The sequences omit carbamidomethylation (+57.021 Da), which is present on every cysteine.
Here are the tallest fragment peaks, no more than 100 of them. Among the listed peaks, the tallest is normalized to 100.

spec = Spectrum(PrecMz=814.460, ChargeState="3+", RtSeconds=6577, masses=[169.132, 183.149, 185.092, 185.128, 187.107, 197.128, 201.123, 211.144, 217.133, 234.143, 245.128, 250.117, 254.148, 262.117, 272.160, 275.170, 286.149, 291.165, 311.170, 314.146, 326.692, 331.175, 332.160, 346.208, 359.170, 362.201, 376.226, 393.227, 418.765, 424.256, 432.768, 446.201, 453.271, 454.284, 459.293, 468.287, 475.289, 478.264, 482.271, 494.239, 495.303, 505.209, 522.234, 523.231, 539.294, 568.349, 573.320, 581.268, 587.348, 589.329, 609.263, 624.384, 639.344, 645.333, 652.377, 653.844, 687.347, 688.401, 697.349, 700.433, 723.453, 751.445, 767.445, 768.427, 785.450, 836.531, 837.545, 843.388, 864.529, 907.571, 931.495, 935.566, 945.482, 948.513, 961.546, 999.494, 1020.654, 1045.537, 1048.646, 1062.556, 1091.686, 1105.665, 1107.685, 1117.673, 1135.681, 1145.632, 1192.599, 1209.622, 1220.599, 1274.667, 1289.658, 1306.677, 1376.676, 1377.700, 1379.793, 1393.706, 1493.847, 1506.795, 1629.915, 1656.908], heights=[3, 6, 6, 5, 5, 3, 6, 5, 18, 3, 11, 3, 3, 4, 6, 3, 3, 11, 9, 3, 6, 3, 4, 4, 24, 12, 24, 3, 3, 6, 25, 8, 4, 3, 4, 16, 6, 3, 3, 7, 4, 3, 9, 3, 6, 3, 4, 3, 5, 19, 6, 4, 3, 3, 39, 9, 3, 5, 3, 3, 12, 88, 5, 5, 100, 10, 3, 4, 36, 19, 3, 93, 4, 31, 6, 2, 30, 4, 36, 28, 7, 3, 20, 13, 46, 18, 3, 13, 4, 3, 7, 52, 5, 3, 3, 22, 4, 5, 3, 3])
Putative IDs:
1) REPVGLVLAISPFNYPVNLAGSK [99%]
Molecular formula: C113H181N29O31 | Calculated mass: 2440.3478 Da | Matched intensity: 87% | Protein: NADP-dependent glyceraldehyde-3-phosphate dehydrogenase (gapN, Q59931) | Order not shown by the fragments: R1-E2, P3-V4, S22-K23
Peak annotations: y8 785.45; b9 935.57; b7 751.45; y12 1306.68; b11 1135.68; b6 652.38; b10 1048.65; b8 864.53; y9 948.51; a10 1020.65; y10 1062.56; b8^2+ 432.77; internal PFN 359.17; b7^2+ 376.23; y13 1393.71; a11 1107.69; a9 907.57; y6 589.33; internal PF-28 217.13; b9^2+ 468.29; b11-18 1117.67; y11 1209.62; a7 723.45; y4 362.20; internal PF 245.13; y3 291.17; a8 836.53; y12^2+ 653.84; internal PFNY 522.23; internal PVN 311.17; internal SPFN 446.20; y12-17 1289.66; internal IS 201.12; b8-17^2+ 424.26; y5 475.29; b5 539.29; b6^2+ 326.69; internal AIS 272.16; internal SP 185.09; internal LA 185.13; y7 688.40; y8-17 768.43; y13-17 1376.68; y8-18 767.45; y14 1506.80; internal FN 262.12; y10-17 1045.54; b14 1493.85; internal SPF 332.16; a6 624.38; internal PV 197.13; y12-17^2+ 645.33; b11^2+ 568.35; b2 286.15; internal PV-28 169.13; y11-17 1192.60; y9-17 931.50; y8^2+ 393.23; y2 234.14; internal PVG 254.15; b15 1656.91; b4 482.27; b13 1379.79
Looks chimeric with: SVLDENGQPLLEPSGGFLQIAGAK/3 at m/z 814.10, with b2 187.11; y3 275.17; y4 346.21; y5 459.29; y6 587.35; y7 700.43; b8 843.39; y10 961.55; y12 1145.63; y13 1274.67

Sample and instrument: Sample from Streptococcus mutans serotype C. The sample: material: cytoplasmic membrane; medium: Terleckyj defined medium; genotype: sfp deletion. Protease for the digest: trypsin. The experiment used Q Exactive HF as its mass spectrometer.